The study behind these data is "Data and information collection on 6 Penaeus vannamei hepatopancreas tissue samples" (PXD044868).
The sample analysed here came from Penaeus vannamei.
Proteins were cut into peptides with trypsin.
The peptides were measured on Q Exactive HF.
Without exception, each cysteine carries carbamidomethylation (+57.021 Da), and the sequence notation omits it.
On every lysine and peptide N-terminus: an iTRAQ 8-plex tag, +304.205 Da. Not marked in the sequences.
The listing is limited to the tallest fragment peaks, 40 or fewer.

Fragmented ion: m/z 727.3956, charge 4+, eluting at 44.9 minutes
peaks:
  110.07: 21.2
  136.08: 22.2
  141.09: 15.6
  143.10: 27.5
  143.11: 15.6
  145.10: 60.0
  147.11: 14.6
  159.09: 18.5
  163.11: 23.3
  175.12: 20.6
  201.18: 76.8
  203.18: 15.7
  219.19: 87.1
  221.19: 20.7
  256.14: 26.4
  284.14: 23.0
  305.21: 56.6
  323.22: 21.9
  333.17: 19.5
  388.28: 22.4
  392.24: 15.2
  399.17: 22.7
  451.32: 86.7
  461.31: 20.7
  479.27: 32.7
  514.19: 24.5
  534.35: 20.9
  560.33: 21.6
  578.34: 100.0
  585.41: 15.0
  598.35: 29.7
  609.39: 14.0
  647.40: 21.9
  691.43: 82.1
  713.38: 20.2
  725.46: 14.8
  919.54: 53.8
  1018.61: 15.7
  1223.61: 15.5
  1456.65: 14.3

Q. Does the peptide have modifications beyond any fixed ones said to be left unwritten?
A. Yes, it bears oxidation on M16.

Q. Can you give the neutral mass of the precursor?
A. In daltons, 2905.553, from (m/z − 1.00728) × 4.

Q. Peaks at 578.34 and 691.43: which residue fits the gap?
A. The match is leucine or isoleucine (L/I): gap 113.09, residue mass 113.08.

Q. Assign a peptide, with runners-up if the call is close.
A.
#1 SSVLLDVKPWDDETDM[+15.9949]K | very strong

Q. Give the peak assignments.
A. {"159.09": "Imm-W", "305.21": "intact tag", "392.24": "b1", "399.17": "internal-PWD", "451.32": "y1", "479.27": "b2", "514.19": "internal-PWDD", "534.35": "y2-CH4SO", "560.33": "b3-H2O", "578.34": "b3", "598.35": "y2", "647.40": "internal-DVK", "691.43": "b4", "713.38": "y3", "919.54": "b6", "1018.61": "b7", "1456.65": "y9"}

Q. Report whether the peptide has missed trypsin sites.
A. None present.

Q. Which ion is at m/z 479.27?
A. The signal at m/z 479.27 is annotated b2: the first 2 residues (SS), charge 1+.

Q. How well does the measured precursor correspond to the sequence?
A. Calc. m/z 727.3951, error +0.8 ppm.

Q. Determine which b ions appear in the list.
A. b1, b2, b3, b4, b6 and b7.